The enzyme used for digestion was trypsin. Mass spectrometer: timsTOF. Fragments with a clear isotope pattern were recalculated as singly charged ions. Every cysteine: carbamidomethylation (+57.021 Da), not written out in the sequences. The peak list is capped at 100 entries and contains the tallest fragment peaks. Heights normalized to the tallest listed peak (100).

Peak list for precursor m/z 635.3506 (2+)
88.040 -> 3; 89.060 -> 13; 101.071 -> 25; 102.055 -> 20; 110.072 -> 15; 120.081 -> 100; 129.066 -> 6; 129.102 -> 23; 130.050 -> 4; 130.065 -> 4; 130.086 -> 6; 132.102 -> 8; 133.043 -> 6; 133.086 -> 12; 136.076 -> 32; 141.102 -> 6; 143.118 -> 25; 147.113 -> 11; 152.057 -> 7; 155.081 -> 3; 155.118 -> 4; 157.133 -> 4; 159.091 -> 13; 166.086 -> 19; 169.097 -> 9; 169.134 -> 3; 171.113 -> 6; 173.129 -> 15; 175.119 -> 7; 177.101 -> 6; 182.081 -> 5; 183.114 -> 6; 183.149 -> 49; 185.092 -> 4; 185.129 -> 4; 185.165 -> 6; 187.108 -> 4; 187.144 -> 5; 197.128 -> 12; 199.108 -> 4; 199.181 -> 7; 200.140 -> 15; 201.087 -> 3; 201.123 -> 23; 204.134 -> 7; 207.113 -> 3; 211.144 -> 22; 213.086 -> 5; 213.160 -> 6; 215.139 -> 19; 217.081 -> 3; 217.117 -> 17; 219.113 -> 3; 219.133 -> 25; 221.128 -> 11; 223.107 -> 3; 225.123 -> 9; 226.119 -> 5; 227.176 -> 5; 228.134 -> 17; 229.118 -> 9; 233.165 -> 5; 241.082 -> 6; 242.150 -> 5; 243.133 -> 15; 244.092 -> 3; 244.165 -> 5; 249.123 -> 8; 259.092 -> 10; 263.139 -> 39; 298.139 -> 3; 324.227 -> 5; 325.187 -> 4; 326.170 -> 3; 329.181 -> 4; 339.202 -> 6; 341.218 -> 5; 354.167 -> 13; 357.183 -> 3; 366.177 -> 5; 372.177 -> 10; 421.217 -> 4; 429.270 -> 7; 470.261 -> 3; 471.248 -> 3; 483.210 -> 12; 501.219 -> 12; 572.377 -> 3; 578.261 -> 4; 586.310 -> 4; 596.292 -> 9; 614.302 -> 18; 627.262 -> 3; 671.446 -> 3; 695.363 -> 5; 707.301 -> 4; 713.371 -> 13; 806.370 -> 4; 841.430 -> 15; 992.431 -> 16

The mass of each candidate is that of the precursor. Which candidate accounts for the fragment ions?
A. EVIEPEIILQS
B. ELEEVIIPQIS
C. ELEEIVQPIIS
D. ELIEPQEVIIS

C (ELEEIVQPIIS). Matched b and y ions by option: 2 for A, 5 for B, 8 for C and 2 for D.

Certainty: very high, 99%
Annotation:
219.133 → y2
429.270 → y4
243.133 → b2
372.177 → b3
501.219 → b4
614.302 → b5
713.371 → b6
841.430 → b7
88.040 → y1-H2O
201.123 → y2-H2O
225.123 → b2-H2O
354.167 → b3-H2O
483.210 → b4-H2O
596.292 → b5-H2O
695.363 → b6-H2O
102.055 → a1
215.139 → a2
586.310 → a5
324.227 → internal PII
325.187 → internal VQP
339.202 → internal QPI
341.218 → internal IVQ
470.261 → internal EIVQ
101.071 → Imm-Q